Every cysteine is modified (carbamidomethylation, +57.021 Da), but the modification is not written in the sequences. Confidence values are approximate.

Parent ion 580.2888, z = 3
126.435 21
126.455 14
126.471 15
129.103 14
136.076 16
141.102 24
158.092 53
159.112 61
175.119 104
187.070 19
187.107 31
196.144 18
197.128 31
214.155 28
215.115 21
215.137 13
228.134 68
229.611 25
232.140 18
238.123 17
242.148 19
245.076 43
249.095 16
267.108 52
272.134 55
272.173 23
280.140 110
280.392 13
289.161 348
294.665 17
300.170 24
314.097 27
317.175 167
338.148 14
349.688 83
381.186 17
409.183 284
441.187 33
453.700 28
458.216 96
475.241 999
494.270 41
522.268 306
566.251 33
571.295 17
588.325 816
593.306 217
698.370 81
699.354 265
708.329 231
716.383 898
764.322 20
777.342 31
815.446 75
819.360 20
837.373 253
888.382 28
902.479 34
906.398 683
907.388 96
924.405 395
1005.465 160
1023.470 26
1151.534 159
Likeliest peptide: AAHEIADESVQIWGGR, probability 0.99
Theoretical neutral mass: 1737.8434 Da
Explained intensity: 90%
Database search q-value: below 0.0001
Source protein: Cytochrome b5 heme-binding domain-containing protein (SMACR_05553, A0A8S9A050)
Protein positions: 456-471
Protein's organism: Sordaria macrospora
Observed mass: 1737.845 Da
Peaks accounted for: {"y1-NH3": 158.092, "internal SV-CO": 159.112, "y1": 175.119, "internal AD": 187.070, "internal SV": 187.107, "internal QI-CO": 214.155, "y2-NH3": 215.115, "internal VQ": 228.134, "y4-NH3++": 229.611, "y2": 232.140, "y4++": 238.123, "internal QI": 242.148, "internal DE": 245.076, "internal HE": 267.108, "y3-NH3": 272.134, "internal IW-CO": 272.173, "b3": 280.140, "y3": 289.161, "y5++": 294.665, "internal IW": 300.170, "internal AHE": 338.148, "a4": 381.186, "b4": 409.183, "b9-H2O++": 453.700, "y4-NH3": 458.216, "y4": 475.241, "a5": 494.270, "b5": 522.268, "y5-NH3": 571.295, "y5": 588.325, "b6": 593.306, "y6-NH3": 699.354, "b7": 708.329, "y6": 716.383, "y7": 815.446, "b8-H2O": 819.360, "b8": 837.373, "y8": 902.479, "b9-H2O": 906.398, "b9": 924.405, "b10-H2O": 1005.465, "b10": 1023.470, "b11": 1151.534}

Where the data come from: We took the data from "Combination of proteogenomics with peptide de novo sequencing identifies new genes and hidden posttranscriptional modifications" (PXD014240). Source species: Sordaria macrospora. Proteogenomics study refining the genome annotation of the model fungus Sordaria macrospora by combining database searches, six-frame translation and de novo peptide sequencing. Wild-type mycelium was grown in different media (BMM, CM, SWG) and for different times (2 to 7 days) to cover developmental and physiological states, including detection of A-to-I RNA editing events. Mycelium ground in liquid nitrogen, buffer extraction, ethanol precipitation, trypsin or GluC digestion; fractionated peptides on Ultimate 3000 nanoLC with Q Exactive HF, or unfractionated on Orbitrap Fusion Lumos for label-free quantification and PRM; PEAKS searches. Sample conditions: strain: R19027 (wild type); genotype: wild type; genome: PRJNA391581; material: mycelium; time: 7 days; medium: BMM liquid medium; method: trypsin digestion, pH 8. The proteins had been digested by trypsin.